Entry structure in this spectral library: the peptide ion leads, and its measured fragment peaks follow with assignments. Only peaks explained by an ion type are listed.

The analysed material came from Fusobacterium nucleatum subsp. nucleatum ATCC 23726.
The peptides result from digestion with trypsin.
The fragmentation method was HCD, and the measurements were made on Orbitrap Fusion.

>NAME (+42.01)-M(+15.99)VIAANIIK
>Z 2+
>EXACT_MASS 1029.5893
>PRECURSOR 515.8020
#peak_mz | I(rel) | Ion
129.1022 | 14 | y1-18
130.0865 | 11 | y1-17
147.1122 | 26 | y1
185.1296 | 9 | int(IA)
225.1224 | 24 | b2-64
244.1675 | 9 | y4^2
257.1267 | 20 | int(AAN)
260.1985 | 23 | y2
261.1270 | 42 | a2
271.1116 | 56 | b2-18
289.1210 | 16 | b2
370.2101 | 57 | int(IAAN)
373.2848 | 8 | y3
374.2075 | 12 | a3
402.2065 | 8 | b3
487.3228 | 8 | y4
558.3615 | 27 | y5
629.4011 | 75 | y6
742.4835 | 100 | y7
841.5479 | 26 | y8
Probability: 0.90

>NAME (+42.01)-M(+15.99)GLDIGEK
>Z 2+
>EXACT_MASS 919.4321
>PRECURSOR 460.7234
#peak_mz | I(rel) | Ion
102.0549 | 13 | E immonium
129.1023 | 96 | y1-18
130.0863 | 53 | y1-17
147.1128 | 91 | y1
183.0764 | 14 | b2-64
201.1234 | 13 | int(LD-28)
229.0645 | 33 | b2-18
229.1187 | 11 | int(LD)
258.1474 | 24 | y2-18
276.1563 | 17 | y2
286.1411 | 27 | int(GLD)
332.1646 | 11 | a3
333.1778 | 100 | y3
428.7255 | 15 | precursor-64^2
446.2623 | 86 | y4
561.2898 | 81 | y5
674.3713 | 34 | y6
731.3930 | 61 | y7
Probability: 0.90